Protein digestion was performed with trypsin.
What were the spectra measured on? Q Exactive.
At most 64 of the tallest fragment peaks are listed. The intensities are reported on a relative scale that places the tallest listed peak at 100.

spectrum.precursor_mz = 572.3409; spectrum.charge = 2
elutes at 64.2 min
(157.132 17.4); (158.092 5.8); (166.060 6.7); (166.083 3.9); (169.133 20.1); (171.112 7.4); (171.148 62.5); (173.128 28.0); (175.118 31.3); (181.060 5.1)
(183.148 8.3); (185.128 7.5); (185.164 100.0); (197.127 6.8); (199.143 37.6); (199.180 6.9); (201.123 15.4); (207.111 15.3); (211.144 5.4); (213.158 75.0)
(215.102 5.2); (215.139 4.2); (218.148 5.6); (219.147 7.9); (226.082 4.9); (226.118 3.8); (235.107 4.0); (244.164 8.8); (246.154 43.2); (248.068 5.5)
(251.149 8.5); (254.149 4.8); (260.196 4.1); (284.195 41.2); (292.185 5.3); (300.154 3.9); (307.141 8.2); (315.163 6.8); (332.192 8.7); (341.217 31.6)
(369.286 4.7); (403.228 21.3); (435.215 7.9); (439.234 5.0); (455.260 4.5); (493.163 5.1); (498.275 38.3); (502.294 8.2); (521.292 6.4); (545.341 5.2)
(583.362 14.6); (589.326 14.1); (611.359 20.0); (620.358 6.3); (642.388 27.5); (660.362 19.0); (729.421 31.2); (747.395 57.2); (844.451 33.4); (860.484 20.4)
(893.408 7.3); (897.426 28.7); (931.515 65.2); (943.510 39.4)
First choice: IVALSASVANAK (very strong, 99%)
Formula: C50H90N14O16
Precursor error: +1.2 ppm
Share of listed intensity explained: 42%
Bonds covered: 9 of 11
Measured neutral mass: 1142.667 Da
Order taken from the database: I1-V2, A11-K12
Labelled peaks:
157.132	AL-CO internal
171.112	VA internal
185.128	AL internal
185.164	a2
201.123	y2-NH3
213.158	b2
218.148	y2
284.195	b3
315.163	y3-NH3
332.192	y3
403.228	y4
502.294	y5
589.326	y6
660.362	y7
747.395	y8
860.484	y9
931.515	y10